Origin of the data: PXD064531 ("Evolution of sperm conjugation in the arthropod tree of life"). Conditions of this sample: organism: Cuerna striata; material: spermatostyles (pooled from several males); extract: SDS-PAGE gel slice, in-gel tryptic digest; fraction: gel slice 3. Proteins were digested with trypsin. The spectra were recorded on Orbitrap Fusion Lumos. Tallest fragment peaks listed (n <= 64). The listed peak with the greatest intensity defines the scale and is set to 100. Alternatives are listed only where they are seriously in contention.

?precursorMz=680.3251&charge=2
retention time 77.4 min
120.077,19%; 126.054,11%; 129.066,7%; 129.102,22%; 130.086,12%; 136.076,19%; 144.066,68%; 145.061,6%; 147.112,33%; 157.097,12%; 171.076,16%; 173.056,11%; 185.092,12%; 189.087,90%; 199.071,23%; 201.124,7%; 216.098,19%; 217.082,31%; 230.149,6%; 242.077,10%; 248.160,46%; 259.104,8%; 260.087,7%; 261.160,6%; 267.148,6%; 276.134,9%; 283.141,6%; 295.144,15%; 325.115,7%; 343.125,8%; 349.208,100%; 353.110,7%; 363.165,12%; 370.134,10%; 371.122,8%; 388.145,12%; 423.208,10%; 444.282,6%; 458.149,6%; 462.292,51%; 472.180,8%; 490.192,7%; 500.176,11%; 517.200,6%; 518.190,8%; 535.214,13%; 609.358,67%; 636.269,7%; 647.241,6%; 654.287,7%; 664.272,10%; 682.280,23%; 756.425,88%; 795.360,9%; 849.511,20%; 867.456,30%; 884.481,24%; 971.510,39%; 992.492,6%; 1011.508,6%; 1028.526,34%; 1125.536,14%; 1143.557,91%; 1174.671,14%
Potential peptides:
1) DTN[Deamidated]GSQFFITTK (confidence 98%)
Modifications: deamidation on N3 | Mass error: +0.2 ppm | Share of listed intensity explained: 71% | Residues the ladder does not order: D1-T2
Peak identities:
349.208: y3
1143.557: y10
189.087: a2
756.425: y6
609.358: y5
462.292: y4
248.160: y2
971.510: y8
1028.526: y9
147.112: y1
217.082: b2
867.456: y7-NH3
884.481: y7
199.071: b2-H2O
129.102: y1-H2O
216.098: internal-SQ
295.144: internal-FF
1125.536: y10-H2O
388.145: internal-N[Deamidated]GSQ
363.165: internal-SQF
130.086: y1-NH3
173.056: internal-N[Deamidated]G
242.077: internal-N[Deamidated]GS-H2O
276.134: internal-QF
371.122: b4-H2O
260.087: internal-N[Deamidated]GS
267.148: internal-FF-CO
230.149: y2-H2O
145.061: internal-GS
444.282: y4-H2O
1011.508: y9-NH3
261.160: internal-FI
458.149: b5-H2O